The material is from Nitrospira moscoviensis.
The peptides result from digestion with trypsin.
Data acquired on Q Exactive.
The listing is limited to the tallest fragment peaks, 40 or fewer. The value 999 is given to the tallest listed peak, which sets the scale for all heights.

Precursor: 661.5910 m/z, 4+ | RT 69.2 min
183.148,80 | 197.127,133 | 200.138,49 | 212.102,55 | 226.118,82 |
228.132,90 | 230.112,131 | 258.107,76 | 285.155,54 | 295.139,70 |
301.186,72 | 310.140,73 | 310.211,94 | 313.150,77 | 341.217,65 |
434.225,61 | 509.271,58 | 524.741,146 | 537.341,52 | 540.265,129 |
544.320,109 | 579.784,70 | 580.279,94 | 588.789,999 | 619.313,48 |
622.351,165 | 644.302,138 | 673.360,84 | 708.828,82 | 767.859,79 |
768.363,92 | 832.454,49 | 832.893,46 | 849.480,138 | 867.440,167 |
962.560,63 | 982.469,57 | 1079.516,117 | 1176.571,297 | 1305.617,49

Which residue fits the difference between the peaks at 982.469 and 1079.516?
A difference of 97.047 is observed; it matches proline (P), residue mass 97.053.

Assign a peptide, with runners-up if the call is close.
GPASPVIINLFTQEPPDGHESRPGK
Est. probability: 99%

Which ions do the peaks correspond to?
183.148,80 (n/a) | 197.127,133 (int PV) | 200.138,49 (int IN-CO) | 212.102,55 (int TQ-H2O) | 226.118,82 (b3) |
228.132,90 (int IN) | 230.112,131 (int TQ) | 258.107,76 (int QE) | 285.155,54 (a4) | 295.139,70 (b4-H2O) |
301.186,72 (y3) | 310.140,73 (int PPD) | 310.211,94 (int PVI) | 313.150,77 (b4) | 341.217,65 (int IIN) |
434.225,61 (y8^2+) | 509.271,58 (b6) | 524.741,146 (n/a) | 537.341,52 (int PVIIN) | 540.265,129 (y10^2+) |
544.320,109 (y5) | 579.784,70 (y11-H2O^2+) | 580.279,94 (y11-NH3^2+) | 588.789,999 (y11^2+) | 619.313,48 (n/a) |
622.351,165 (b7) | 644.302,138 (y12-H2O^2+) | 673.360,84 (y6) | 708.828,82 (y13-NH3^2+) | 767.859,79 (y14^2+) |
768.363,92 (y14^2+ isotope) | 832.454,49 (b9-NH3) | 832.893,46 (y15-NH3^2+) | 849.480,138 (b9) | 867.440,167 (y8) |
962.560,63 (b10) | 982.469,57 (y9) | 1079.516,117 (y10) | 1176.571,297 (y11) | 1305.617,49 (y12)